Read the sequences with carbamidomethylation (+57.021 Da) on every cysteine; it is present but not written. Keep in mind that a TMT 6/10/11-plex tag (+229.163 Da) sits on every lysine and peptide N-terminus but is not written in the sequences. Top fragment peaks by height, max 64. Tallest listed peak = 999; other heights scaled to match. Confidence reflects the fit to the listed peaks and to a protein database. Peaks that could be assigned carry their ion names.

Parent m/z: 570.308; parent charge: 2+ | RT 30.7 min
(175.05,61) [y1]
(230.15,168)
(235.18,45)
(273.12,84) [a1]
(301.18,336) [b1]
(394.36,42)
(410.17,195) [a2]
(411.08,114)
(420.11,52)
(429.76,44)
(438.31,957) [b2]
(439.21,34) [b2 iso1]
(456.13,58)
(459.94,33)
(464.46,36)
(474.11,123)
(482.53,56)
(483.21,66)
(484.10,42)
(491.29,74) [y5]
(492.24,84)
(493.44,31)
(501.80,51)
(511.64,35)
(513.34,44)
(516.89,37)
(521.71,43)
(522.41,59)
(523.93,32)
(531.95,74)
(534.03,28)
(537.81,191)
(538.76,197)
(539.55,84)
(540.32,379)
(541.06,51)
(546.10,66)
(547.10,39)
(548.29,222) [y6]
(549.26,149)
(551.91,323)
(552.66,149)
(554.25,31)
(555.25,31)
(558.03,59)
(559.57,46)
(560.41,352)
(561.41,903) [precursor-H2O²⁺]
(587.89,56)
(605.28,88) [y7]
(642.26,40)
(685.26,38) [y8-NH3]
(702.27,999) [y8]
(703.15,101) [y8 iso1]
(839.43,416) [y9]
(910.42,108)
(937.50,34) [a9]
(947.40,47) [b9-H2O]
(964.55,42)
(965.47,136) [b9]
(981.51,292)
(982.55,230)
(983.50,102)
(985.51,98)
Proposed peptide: AHPGGGSTAR
Conf.: very strong
Calculated mass: 1138.6046 Da
Share of listed intensity explained: 51%
Bond coverage: 6 of 9
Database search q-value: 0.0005
Protein: Dolichyl-diphosphooligosaccharide--protein glycosyltransferase subunit 1 (Rpn1, P07153)
Location: 54-63
Protein's organism: Rattus norvegicus
Observed mass: 1138.601 Da
Residues whose order the peaks leave open: G6-A9

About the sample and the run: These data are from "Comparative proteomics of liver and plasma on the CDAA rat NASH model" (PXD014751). Organism(s): Rattus norvegicus. Sample conditions: strain: Han Wistar (RjHan:WI); time: 12 weeks on diet; diet: CDAA and CSAA animals mixed in one TMT plex. Proteolysis: trypsin. Run on Orbitrap Fusion Lumos, fragmented with CID. Fragment masses are of low resolution, good to about 0.5 m/z.